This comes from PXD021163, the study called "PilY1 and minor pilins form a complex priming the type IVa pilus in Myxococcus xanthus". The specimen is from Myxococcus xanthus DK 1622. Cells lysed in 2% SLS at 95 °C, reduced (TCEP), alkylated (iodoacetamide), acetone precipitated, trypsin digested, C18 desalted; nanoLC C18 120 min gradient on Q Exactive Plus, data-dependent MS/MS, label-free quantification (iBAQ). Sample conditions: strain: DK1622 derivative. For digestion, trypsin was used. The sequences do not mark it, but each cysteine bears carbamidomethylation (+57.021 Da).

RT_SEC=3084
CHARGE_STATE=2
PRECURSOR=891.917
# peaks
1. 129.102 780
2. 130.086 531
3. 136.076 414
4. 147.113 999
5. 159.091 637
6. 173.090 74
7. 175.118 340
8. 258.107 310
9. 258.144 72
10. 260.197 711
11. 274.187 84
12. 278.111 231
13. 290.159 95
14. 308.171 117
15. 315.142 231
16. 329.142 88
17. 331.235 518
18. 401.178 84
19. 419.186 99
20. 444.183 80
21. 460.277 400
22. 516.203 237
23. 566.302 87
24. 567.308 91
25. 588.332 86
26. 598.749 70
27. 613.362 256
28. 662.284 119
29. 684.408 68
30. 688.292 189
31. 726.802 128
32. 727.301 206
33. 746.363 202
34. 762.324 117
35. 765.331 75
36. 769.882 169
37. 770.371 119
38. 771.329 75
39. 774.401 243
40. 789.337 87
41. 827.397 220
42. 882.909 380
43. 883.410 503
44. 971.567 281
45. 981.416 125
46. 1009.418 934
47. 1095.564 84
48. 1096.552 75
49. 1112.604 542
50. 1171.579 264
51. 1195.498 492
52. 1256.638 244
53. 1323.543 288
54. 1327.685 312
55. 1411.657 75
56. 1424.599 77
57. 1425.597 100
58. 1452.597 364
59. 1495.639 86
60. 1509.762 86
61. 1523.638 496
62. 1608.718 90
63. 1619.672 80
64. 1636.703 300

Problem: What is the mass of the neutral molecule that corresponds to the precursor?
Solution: Using (m/z − 1.00728) × 2, the mass is 1781.819 Da.

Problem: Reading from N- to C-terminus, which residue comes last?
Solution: K, lysine.

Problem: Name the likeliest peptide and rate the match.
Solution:
1. EDRDTATGYWQEALK | 99%

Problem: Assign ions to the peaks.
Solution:
147.113	y1
260.197	y2
331.235	y3
460.277	y4
588.332	y5
769.882	y13++
827.397	y14++
401.178	b3
516.203	b4
688.292	b6
789.337	b7
1009.418	b9
1195.498	b10
1323.543	b11
662.284	b11++
1452.597	b12
726.802	b12++
1523.638	b13
762.324	b13++
1636.703	b14
129.102	y1-H2O
130.086	y1-NH3
771.329	b7-H2O
1619.672	b14-NH3
1424.599	a12
1495.639	a13
1608.718	a14
882.909	precursor-H2O++
883.410	precursor-NH3++
173.090	internal-TA
258.107	internal-QE
329.142	internal-QEA
136.076	immonium Y
159.091	immonium W
727.301	b12++ iso1
1425.597	a12 iso1

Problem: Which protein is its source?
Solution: Adventurous gliding motility protein AgmK (agmK, Q1D2V1), residues 3044 to 3058.